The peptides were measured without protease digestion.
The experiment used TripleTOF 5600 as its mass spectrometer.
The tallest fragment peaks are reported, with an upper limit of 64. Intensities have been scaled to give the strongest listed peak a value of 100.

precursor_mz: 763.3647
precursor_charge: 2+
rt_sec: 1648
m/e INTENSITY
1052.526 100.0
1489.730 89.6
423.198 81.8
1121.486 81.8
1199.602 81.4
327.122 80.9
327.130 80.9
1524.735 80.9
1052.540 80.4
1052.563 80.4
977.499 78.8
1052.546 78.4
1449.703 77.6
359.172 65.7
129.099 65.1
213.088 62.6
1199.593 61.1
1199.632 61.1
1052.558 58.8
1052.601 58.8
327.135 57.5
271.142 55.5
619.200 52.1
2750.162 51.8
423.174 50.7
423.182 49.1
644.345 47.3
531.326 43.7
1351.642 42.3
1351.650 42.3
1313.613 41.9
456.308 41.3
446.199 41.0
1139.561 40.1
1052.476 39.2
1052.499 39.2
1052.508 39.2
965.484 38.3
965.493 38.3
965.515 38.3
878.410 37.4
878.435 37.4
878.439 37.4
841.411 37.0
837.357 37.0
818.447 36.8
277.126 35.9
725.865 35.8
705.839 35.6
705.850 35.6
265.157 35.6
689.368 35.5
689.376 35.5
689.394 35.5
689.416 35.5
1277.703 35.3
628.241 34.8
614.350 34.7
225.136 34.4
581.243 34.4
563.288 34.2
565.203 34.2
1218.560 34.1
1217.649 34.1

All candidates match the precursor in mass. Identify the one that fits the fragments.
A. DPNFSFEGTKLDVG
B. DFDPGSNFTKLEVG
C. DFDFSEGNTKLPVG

A fits best. Compare the matched b and y ions: 13 for A, 3 for B and 3 for C.

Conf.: near certain
Fragment annotation: 213.088 [b2], 327.130 [b3], 359.172 [internal-PNF], 446.199 [internal-PNFS], 531.326 [y5], 614.350 [y6-H2O], 689.376 [y7], 705.850 [y13++], 725.865 [b13++], 818.447 [y8], 837.357 [b7], 965.493 [y9], 1052.526 [y10], 1199.593 [y11], 1218.560 [b11-H2O], 1313.613 [y12], 1351.642 [b12]